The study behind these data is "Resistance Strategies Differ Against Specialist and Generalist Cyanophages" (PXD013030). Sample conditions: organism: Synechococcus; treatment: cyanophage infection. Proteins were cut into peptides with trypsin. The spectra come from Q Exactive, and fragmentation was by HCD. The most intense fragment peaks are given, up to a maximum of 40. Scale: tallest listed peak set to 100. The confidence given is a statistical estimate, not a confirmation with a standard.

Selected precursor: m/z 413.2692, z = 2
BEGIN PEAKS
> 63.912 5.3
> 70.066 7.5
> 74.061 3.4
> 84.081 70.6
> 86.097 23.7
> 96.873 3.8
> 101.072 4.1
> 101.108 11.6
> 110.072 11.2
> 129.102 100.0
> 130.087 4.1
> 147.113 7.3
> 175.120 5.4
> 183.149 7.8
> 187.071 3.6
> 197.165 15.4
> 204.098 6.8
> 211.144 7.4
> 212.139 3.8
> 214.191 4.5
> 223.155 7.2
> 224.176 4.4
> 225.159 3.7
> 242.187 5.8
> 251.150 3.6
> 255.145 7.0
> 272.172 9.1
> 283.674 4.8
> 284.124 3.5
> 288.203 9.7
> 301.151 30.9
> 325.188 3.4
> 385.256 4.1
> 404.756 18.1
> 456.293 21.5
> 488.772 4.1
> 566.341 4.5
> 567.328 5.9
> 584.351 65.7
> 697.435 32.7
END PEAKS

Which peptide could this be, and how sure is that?
KIQALPR
Match confidence: 0.99

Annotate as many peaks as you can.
{"y1+": 175.120, "y2+": 272.172, "y3+": 385.256, "y4+": 456.293, "y5+": 584.351, "y6+": 697.435, "b2+": 242.187, "y2-NH3+": 255.145, "y5-NH3+": 567.328, "b2-H2O+": 224.176, "b2-NH3+": 225.159, "b4-H2O++": 212.139, "a1+": 101.108, "a2+": 214.191, "precursor-NH3++": 404.756, "int(LP-CO)": 183.149, "int(LP)": 211.144, "imm. P": 70.066, "imm. K-NH3": 84.081, "imm. L/I": 86.097, "imm. Q": 101.072}

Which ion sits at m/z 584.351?
mz=584.351; ion=y5+; description=the last 5 residues (QALPR), charge 1+